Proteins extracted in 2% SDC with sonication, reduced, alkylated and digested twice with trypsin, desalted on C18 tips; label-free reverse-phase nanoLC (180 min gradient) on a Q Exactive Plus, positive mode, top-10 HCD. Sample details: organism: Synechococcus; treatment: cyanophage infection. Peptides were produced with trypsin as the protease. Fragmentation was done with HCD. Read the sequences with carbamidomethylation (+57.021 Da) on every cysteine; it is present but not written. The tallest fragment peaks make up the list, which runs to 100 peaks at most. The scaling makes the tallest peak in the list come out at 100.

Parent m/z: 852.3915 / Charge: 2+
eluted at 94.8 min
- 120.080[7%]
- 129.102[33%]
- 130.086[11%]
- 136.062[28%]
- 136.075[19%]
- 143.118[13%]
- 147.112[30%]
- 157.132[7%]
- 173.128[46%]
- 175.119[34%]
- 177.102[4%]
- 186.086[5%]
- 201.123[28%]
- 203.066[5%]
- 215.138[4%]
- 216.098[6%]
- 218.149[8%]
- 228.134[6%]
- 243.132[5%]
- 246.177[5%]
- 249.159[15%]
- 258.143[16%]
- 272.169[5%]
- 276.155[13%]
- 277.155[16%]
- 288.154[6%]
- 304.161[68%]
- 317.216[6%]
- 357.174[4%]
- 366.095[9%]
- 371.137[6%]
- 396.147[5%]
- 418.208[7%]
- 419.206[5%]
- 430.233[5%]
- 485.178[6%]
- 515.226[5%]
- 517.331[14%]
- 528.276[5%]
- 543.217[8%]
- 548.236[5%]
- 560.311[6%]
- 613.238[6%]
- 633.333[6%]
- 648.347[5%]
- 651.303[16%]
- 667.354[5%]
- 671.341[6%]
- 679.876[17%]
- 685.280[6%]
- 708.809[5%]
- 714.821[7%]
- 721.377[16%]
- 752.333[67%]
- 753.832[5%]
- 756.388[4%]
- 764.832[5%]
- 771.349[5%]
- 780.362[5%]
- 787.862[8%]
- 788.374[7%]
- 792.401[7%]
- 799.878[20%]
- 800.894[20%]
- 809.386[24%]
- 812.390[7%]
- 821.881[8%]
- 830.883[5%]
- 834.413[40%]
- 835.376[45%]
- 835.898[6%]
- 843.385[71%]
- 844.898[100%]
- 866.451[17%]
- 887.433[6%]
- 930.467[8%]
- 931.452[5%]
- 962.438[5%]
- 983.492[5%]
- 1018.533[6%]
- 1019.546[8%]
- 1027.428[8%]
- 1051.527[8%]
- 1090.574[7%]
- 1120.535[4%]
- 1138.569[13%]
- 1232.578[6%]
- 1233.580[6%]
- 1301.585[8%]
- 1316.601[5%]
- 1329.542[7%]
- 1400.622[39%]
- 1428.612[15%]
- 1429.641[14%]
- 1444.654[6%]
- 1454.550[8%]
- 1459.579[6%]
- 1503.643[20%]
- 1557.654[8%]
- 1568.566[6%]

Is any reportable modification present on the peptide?
Yes. The peptide carries the following: dioxidation on M5.

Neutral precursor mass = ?
In daltons, 1702.768, from (m/z − 1.00728) × 2.

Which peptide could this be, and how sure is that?
SLSDM(diox)SGQSFDKIEK
Certainty: 90%

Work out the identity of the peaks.
y1 (147.112), y2 (276.155), y4 (517.331), y7 (866.451), y9 (1051.527), y10 (1138.569), y11 (1301.585), y11^2 (651.303), y12^2 (708.809), y13 (1503.643), y13^2 (752.333), b2 (201.123), b3 (288.154), b13 (1428.612), b13^2 (714.821), b14 (1557.654), y1-18 (129.102), y1-17 (130.086), y2-18 (258.143), y14-18^2 (799.878), a2 (173.128), a13 (1400.622), precursor-18^2 (843.385), int. SDM(diox) (366.095), F immonium (120.080)

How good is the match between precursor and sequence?
Compared with the calculated m/z (852.3933), the error amounts to -2.1 ppm.

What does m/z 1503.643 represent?
m/z 1503.643, ion y13, the last 13 residues (SDMSGQSFDKIEK), charge 1+.

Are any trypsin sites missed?
No cut occurred after K12, so the count is 1.